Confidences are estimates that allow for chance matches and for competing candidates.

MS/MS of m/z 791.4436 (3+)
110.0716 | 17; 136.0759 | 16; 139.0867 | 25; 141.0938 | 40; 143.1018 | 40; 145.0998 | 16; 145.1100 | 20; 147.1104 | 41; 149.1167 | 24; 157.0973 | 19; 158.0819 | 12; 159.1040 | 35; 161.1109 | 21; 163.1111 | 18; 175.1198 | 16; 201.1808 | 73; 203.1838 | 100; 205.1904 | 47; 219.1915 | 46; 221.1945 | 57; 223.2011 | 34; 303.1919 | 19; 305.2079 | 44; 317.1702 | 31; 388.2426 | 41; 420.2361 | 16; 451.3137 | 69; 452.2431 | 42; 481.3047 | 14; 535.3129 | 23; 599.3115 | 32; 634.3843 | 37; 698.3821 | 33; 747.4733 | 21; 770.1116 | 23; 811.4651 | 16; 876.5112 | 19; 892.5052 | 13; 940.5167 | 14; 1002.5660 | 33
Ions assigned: 451.3137 = y1 +K(itraq8), 452.2431 = b1 +(itraq8)-M(ox), 599.3115 = b2 +F, 698.3821 = b3 +V, 811.4651 = b4 +L, 940.5167 = b5 +E, 535.3129 = b2-CH4SO, 634.3843 = b3-CH4SO, 876.5112 = b5-CH4SO, 770.1116 = precursor-CH4SO+++, 136.0759 = imm Y, 305.2079 = intact tag
Call: (itraq8)-M(ox)FVLEQEEYK(itraq8)K(itraq8)
Assignment confidence: very strong
Other possibilities: none found
PTMs: an iTRAQ 8-plex tag on the N-terminus, oxidation on M1, an iTRAQ 8-plex tag on K10 and an iTRAQ 8-plex tag on K11
Elemental formula: C87[13C]21H174N23[15N]3O30S
Calculated monoisotopic mass: 2371.3225 Da
Mass error: -5.7 ppm
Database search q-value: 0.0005
Measured neutral mass: 2371.309 Da

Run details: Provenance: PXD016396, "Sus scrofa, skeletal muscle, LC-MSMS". Organism of origin: Sus scrofa domesticus. Sample details: run type: fraction series; strain: Duroc x Landrace x Large White crossbred; material: longissimus dorsi skeletal muscle; multiplexed diets: control (1.31% lysine), lysine deficiency (0.83% lysine), lysine rescue, pooled reference; fraction: 12. Peptides were produced with trypsin as the protease. How were the spectra acquired? On Orbitrap Fusion, using HCD.